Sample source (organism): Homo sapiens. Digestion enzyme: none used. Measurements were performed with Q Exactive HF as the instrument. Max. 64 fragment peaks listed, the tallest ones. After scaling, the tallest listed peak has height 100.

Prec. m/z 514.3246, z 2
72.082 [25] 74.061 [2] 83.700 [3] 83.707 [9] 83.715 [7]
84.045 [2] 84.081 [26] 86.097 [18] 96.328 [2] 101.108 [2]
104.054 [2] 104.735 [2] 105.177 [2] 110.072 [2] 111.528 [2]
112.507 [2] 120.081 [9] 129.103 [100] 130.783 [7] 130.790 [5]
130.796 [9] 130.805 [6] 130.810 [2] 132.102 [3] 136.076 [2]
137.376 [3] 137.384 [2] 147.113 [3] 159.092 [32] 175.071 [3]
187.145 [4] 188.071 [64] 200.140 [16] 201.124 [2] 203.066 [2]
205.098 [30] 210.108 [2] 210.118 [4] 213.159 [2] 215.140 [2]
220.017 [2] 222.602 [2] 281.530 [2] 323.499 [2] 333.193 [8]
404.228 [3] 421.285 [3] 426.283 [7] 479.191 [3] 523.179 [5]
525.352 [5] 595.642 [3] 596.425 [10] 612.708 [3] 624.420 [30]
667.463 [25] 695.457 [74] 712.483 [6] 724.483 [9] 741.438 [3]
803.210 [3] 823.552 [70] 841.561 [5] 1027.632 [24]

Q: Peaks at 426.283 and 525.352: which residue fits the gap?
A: The interval measures 99.069 and matches valine (V), residue mass 99.068.

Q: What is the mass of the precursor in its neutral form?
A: The calculation (m/z − 1.00728) × 2 returns 1026.635 Da.

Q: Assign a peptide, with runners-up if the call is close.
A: VGLRVVAKW, 0.98

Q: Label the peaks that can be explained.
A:
72.082: V immonium
84.081: K-NH3 immonium
86.097: L/I immonium
101.108: K immonium
129.103: a2
159.092: W immonium
200.140: AK internal
205.098: y1
333.193: y2
404.228: y3
426.283: b4
525.352: b5
596.425: a6
624.420: b6
667.463: a7
695.457: b7
741.438: y6-NH3
823.552: b8

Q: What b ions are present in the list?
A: b4, b5, b6, b7 and b8.

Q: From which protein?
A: TP53-binding protein 1 (TP53BP1, Q12888), residues 1487 to 1495.

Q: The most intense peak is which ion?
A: The m/z 129.103 peak is a2, meaning the first 2 residues (VG), charge 1+, minus CO.